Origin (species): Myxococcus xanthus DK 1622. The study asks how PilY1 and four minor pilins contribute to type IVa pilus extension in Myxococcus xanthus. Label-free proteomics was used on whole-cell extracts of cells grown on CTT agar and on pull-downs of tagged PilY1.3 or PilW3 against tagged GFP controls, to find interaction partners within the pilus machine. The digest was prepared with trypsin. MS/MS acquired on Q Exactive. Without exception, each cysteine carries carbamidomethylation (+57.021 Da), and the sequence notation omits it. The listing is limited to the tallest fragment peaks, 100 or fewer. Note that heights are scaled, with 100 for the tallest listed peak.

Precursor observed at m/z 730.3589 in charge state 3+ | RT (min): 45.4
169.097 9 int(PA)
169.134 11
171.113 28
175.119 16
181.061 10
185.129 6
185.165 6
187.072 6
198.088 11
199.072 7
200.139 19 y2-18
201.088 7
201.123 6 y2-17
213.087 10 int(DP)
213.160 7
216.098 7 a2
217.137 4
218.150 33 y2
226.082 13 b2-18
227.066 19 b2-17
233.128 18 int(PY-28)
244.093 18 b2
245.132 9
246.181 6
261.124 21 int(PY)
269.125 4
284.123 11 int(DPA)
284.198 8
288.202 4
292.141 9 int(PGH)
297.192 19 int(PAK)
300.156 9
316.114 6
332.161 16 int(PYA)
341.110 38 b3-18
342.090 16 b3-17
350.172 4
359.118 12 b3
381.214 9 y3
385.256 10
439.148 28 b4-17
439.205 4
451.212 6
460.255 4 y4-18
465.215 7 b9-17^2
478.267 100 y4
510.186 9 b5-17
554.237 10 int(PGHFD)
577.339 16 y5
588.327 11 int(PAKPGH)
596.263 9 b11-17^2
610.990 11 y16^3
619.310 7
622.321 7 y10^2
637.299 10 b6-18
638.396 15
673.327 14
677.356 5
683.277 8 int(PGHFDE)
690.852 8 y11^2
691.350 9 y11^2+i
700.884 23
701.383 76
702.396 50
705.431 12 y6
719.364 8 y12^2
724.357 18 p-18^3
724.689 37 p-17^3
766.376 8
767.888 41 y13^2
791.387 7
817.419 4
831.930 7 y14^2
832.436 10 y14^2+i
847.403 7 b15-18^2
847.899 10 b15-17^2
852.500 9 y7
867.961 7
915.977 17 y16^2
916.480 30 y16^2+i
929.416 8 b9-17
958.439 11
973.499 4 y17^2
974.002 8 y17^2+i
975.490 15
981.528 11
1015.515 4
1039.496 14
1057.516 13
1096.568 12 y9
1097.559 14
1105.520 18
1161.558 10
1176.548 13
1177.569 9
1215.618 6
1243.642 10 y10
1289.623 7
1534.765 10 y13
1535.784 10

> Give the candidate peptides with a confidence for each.
QDDPAKPGHFDEFKVPYAK, probability 99%
Probably mixed in: AVEGEGTDPGM[Oxidation]LLR, charge 2, m/z 730.85; its peaks: b2 171.113, y1 175.119, y2 288.202, b3 300.156, y6 702.396, y7 817.419, y9 975.490, y11 1161.558